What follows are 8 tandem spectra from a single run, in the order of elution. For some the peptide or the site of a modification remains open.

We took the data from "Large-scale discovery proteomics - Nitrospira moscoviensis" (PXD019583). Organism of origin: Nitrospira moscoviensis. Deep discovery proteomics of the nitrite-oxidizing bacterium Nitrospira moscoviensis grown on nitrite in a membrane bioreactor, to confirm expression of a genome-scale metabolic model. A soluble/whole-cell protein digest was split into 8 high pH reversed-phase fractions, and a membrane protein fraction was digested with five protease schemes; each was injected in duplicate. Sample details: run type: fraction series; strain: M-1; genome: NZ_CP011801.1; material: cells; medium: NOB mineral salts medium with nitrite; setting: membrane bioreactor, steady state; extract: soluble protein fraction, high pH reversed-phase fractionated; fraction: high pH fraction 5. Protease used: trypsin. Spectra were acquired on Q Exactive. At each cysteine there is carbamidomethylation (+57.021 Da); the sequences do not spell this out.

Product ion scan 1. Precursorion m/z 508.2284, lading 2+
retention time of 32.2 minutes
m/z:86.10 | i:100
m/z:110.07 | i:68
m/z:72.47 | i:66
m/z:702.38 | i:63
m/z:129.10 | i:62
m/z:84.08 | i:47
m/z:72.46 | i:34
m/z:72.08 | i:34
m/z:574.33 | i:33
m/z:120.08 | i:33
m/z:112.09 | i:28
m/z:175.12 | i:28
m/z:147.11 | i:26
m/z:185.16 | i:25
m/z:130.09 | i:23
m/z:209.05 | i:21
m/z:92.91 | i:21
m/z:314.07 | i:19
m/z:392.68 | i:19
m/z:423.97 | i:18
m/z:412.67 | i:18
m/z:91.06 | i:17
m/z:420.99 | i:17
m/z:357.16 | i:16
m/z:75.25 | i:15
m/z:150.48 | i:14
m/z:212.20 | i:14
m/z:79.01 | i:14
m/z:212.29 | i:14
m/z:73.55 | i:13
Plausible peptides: unassigned

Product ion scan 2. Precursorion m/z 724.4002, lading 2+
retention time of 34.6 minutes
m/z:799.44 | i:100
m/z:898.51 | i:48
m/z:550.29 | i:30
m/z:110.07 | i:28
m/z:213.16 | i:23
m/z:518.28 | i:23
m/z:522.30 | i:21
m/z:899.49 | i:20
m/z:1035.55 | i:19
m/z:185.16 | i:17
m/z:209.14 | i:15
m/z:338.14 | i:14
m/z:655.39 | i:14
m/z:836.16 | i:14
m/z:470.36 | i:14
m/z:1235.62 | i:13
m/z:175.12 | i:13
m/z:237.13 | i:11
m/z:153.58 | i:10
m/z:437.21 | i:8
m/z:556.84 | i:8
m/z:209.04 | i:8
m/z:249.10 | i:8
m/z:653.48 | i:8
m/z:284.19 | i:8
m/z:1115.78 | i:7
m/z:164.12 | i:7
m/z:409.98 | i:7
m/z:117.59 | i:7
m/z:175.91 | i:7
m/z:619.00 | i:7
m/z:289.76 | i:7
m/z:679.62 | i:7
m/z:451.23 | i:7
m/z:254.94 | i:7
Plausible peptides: {"VLAEHVGSPQALAR": 0.99}
Chemical formula: C63H106N20O19 | Error: -5.8 ppm | Share of listed intensity explained: 71%
Peaks accounted for: 110.07 [Imm-H], 175.12 [y1], 185.16 [a2], 209.14 [int HV-28], 213.16 [b2], 237.13 [int HV], 284.19 [b3], 338.14 [int AEH], 437.21 [int AEHV], 451.23 [int LAEH], 518.28 [y10(2+)], 522.30 [a5], 550.29 [b5], 655.39 [y6], 799.44 [y8], 898.51 [y9], 1035.55 [y10]

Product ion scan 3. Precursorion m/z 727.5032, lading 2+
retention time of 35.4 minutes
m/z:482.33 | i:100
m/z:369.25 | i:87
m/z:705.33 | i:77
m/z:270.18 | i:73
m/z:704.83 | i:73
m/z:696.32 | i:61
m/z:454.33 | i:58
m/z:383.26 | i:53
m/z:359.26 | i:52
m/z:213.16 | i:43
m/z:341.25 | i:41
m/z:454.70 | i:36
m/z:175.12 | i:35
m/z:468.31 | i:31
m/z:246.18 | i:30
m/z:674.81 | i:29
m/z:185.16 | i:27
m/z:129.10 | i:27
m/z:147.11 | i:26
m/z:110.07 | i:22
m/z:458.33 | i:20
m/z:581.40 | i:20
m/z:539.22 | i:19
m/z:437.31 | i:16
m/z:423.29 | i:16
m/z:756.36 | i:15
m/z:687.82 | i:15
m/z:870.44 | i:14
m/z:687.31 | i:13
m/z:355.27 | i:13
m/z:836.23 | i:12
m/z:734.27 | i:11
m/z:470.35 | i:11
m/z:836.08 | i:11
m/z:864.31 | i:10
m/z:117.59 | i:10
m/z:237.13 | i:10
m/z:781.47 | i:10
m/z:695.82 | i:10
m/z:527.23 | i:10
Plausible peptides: no confident match

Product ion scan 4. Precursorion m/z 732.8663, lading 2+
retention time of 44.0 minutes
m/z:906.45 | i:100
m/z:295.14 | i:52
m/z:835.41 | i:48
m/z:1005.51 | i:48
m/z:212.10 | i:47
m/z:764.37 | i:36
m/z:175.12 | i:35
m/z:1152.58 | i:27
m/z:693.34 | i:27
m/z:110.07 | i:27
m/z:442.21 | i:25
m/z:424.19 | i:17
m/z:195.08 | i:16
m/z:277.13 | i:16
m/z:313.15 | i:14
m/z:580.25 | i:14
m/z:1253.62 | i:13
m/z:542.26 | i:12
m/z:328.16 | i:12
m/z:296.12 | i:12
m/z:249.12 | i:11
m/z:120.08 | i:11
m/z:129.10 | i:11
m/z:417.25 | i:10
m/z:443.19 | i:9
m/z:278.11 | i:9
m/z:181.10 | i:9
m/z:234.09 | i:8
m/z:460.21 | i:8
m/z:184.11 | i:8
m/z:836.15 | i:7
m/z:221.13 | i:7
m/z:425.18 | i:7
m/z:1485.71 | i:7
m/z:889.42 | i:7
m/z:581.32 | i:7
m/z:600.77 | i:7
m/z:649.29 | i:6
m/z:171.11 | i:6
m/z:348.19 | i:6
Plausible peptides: unknown

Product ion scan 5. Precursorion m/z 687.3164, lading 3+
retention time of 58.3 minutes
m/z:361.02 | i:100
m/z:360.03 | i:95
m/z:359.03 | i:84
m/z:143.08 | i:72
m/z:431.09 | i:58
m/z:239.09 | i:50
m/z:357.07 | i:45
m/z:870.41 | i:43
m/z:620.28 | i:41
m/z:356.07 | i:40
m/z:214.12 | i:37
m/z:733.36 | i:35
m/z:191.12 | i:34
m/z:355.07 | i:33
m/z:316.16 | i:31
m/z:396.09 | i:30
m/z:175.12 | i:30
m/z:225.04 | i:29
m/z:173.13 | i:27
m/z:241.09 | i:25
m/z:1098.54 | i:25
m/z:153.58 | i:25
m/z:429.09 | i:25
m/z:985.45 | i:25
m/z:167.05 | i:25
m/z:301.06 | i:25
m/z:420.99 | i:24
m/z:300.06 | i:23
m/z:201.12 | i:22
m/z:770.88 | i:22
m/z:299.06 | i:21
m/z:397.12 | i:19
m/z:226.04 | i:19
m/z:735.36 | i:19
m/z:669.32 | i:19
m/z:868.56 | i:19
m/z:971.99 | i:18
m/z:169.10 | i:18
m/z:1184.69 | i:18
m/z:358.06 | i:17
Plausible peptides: {"AAAFCANQQLDHLNEAMR": 0.99}
Chemical formula: C85H134N28O28S2 | Error: -4.4 ppm | Share of listed intensity explained: 26%
Peaks accounted for: 143.08 [b2], 153.58 [y2(2+)], 175.12 [y1], 214.12 [b3], 620.28 [y5], 669.32 [y11-17(2+)], 733.36 [y6], 870.41 [y7], 985.45 [y8], 1098.54 [y9]

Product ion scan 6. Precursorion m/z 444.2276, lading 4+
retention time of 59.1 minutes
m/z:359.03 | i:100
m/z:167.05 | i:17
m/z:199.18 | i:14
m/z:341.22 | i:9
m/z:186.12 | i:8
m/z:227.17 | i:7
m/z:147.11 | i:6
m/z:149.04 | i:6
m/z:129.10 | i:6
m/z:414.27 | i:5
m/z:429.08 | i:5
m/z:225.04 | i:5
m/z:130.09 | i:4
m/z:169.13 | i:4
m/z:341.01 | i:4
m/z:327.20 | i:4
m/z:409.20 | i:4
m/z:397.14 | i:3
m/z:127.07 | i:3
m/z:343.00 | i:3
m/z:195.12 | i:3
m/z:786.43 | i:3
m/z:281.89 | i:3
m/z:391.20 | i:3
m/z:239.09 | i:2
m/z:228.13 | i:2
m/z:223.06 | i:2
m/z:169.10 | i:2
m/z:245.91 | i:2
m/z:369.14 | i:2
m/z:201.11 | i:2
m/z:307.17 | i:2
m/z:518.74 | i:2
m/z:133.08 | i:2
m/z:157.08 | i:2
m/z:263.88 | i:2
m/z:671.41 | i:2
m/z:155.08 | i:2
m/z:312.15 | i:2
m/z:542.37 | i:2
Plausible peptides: unassigned

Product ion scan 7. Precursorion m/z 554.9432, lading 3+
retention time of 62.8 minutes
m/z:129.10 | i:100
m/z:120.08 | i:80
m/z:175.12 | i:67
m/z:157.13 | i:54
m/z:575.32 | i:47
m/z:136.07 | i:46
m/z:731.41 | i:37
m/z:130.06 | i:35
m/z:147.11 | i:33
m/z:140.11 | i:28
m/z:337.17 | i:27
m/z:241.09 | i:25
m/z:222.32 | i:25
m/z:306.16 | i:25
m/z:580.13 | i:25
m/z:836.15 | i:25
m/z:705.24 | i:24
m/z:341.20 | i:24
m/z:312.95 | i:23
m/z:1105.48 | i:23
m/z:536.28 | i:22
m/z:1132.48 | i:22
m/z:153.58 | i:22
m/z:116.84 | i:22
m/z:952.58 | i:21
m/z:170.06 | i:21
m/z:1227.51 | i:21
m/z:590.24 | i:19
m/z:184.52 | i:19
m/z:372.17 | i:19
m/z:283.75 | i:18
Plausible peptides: not identified

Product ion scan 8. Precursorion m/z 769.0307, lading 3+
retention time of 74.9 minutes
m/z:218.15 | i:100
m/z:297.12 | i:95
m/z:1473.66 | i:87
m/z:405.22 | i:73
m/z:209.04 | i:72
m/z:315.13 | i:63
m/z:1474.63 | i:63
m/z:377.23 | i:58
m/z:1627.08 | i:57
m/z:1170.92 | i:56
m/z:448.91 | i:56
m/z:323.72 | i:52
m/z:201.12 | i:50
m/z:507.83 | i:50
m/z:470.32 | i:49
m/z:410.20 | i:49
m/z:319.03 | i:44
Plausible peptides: {"QADIPLGHPGNPMSDWELEAK": 0.60}
Peaks accounted for: 201.12 [y2-17], 218.15 [y2], 297.12 [b3-18], 315.13 [b3], 405.22 [int PLGH], 410.20 [b4-18], 1473.66 [y13]